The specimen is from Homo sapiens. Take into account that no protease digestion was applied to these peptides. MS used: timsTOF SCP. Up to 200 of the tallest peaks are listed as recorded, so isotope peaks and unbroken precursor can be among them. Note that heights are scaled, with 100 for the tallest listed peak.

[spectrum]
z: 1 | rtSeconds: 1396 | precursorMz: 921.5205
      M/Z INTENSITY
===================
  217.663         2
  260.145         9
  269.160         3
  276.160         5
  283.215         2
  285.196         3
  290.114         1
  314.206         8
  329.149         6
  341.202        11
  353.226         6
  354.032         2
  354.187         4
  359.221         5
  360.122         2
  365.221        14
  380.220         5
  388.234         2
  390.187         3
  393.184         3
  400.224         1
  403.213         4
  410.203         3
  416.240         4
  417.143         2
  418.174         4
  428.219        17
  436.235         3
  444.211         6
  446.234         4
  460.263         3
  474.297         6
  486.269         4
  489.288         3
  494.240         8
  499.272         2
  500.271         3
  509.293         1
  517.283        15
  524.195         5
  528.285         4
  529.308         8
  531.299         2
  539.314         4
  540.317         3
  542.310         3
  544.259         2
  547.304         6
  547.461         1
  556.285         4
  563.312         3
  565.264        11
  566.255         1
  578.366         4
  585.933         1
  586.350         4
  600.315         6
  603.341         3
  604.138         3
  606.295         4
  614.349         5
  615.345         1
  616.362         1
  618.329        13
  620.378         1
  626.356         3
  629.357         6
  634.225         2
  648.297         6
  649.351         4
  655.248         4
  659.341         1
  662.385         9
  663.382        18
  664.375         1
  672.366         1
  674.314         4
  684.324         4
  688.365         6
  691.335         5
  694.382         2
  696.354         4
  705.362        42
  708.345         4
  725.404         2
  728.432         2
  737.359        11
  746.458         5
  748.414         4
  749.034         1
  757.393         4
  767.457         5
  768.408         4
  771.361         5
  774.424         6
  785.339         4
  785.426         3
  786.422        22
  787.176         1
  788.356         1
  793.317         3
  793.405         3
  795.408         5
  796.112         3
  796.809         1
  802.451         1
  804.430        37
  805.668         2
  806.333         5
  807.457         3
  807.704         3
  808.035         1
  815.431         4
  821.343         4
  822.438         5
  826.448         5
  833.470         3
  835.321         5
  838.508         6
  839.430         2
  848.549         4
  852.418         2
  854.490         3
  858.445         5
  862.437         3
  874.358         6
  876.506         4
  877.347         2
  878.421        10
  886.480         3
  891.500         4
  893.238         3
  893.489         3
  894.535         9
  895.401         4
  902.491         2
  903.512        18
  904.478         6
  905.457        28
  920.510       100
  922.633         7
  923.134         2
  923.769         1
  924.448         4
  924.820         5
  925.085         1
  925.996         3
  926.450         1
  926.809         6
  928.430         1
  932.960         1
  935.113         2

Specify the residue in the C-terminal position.
Valine, V.

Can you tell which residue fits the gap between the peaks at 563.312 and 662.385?
Observed difference: 99.073. Matching residue: valine (V). Residue mass: 99.068.

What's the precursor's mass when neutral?
M = (m/z − 1.00728) × 1 = 920.513 Da.

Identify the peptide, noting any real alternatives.
KMVGTTSVV 99%

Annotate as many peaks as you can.
b2 = 260.145, b3 = 359.221, a4 = 388.234, b4 = 416.240, a5 = 489.288, b5-H2O = 499.272, b5-NH3 = 500.271, b5 = 517.283, y6 = 563.312, b6-H2O = 600.315, b6 = 618.329, y7 = 662.385, b7-NH3 = 688.365, b7 = 705.362, b8-H2O = 786.422, y8 = 793.405, b8 = 804.430, p-H2O = 903.512, p-NH3 = 904.478

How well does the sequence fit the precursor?
The deviation from the calculated m/z of 921.5074 is +14.2 ppm.

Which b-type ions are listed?
b2, b3, b4, b5, b6, b7 and b8.

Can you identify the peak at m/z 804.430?
m/z: 804.430 | Ion: b8 | Description: the first 8 residues (KMVGTTSV), charge 1+

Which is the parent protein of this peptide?
Transcriptional regulator QRICH1 (QRICH1, Q2TAL8), residues 360 to 368.